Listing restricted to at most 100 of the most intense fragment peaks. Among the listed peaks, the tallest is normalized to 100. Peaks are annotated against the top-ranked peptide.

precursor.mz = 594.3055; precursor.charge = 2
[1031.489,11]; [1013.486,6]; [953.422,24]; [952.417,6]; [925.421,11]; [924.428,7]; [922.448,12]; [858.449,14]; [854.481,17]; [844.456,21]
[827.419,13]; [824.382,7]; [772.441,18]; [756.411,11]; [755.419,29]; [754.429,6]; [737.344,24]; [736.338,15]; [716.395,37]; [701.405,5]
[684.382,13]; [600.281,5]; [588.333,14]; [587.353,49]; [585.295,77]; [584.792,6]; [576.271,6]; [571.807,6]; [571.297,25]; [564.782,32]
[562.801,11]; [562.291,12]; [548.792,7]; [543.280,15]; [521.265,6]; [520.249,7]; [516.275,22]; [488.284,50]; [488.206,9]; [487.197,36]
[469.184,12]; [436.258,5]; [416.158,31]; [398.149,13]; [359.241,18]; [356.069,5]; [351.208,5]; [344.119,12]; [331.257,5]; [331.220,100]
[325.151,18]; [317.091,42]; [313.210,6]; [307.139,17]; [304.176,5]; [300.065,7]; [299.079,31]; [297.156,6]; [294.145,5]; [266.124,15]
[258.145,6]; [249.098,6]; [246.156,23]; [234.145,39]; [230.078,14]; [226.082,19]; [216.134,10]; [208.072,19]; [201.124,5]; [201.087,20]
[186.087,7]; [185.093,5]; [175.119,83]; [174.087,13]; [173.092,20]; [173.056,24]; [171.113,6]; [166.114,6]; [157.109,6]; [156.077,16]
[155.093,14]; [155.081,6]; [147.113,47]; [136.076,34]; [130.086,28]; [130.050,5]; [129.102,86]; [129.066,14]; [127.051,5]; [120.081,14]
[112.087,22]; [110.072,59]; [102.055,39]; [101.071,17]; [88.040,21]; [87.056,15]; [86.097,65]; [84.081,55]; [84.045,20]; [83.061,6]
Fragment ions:
y1: 175.119
y2: 331.220
y6: 701.405
y6^2: 351.208
y7: 772.441
y8^2: 436.258
y9^2: 516.275
b2: 317.091
b3: 416.158
b4: 487.197
b5: 600.281
b9: 1013.486
y1-18: 157.109
y2-18: 313.210
y5-17: 571.297
y6-17: 684.382
y7-18: 754.429
y7-17: 755.419
y8-17: 854.481
b2-18: 299.079
b2-17: 300.065
b3-18: 398.149
b4-18: 469.184
a1: 129.066
parent-18^2: 585.295
imm(L/I): 86.097
imm(N): 87.056
imm(D): 88.040
imm(R-17): 112.087
Best match: (+42.01)-NC(+57.02)VAIAADRR (85%)
Mods: acetylation on the N-terminus and carbamidomethylation on C2 | Calculated mass: 1186.5877 Da | Share of listed intensity explained: 37% | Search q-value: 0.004 | Source protein: Proteasome subunit beta type-3 (PSMB3, P49720) | Species: Homo sapiens

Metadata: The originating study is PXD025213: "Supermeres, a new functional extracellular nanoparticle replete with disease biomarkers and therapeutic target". The sample is from Homo sapiens. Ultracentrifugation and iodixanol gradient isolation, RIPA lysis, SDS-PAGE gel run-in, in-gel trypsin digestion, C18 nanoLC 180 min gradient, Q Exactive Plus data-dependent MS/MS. The digest was prepared with trypsin. Spectra were recorded on Q Exactive Plus using HCD fragmentation.